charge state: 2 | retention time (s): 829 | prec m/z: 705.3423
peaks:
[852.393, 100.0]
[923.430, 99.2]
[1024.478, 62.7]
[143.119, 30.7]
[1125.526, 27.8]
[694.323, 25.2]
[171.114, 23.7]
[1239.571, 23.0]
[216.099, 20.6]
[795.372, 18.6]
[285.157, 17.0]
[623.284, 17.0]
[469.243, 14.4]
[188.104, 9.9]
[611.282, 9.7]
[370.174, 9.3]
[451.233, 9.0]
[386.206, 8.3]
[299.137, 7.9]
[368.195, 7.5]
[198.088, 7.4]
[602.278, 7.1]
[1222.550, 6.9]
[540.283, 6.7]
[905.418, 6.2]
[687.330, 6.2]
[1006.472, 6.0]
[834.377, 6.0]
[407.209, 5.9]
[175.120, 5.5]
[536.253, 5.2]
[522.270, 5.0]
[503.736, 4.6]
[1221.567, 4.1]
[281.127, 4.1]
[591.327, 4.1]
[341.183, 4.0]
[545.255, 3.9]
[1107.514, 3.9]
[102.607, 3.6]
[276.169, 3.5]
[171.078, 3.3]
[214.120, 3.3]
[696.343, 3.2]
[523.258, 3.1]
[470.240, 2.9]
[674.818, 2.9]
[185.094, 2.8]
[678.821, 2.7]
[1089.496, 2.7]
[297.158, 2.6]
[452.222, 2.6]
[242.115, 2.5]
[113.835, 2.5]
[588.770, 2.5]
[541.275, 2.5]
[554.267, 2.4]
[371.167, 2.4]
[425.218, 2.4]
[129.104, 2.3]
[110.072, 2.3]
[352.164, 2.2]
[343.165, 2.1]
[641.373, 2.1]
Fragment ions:
| m/z | ion |
|---|---|
| 175.120 | y1 |
| 276.169 | y2 |
| 407.209 | y3 |
| 536.253 | y4 |
| 623.284 | y5 |
| 694.323 | y6 |
| 795.372 | y7 |
| 852.393 | y8 |
| 923.430 | y9 |
| 1024.478 | y10 |
| 1125.526 | y11 |
| 1239.571 | y12 |
| 171.114 | b2 |
| 285.157 | b3 |
| 386.206 | b4 |
| 834.377 | y8-H2O |
| 905.418 | y9-H2O |
| 1006.472 | y10-H2O |
| 503.736 | y10-H2O(2+) |
| 1107.514 | y11-H2O |
| 554.267 | y11-H2O(2+) |
| 1221.567 | y12-H2O |
| 1222.550 | y12-NH3 |
| 611.282 | y12-H2O(2+) |
| 368.195 | b4-H2O |
| 469.243 | b5-H2O |
| 540.283 | b6-H2O |
| 143.119 | a2 |
| 696.343 | prec-H2O(2+) |
| 188.104 | NT-CO internal |
| 198.088 | NT-H2O internal |
| 214.120 | VN internal |
| 216.099 | NT internal |
Top candidate: AVNTTAGTASEMTR
Posterior probability: 0.99
Calculated monoisotopic mass: 1408.6616 Da | Explained intensity: 84% | Backbone bonds with an ion: 12 of 13 | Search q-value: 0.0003 | Neutral mass: 1408.670 Da | Specificity: one end was not made by the enzyme

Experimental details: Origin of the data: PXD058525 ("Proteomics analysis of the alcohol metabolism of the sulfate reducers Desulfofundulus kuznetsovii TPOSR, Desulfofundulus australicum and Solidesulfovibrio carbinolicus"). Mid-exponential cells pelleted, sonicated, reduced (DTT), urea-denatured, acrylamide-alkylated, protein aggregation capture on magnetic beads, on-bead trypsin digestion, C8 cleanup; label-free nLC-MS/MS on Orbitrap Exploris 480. Sample conditions: material: cells; genotype: wild type; treatment: electron donor: methanol; dose: 20 mM; medium: sulfate basal medium with cobalt and vitamin B12; time: mid-exponential phase. Digest: trypsin. Mass spectrometer: Orbitrap Exploris 480. Fragmentation method: HCD.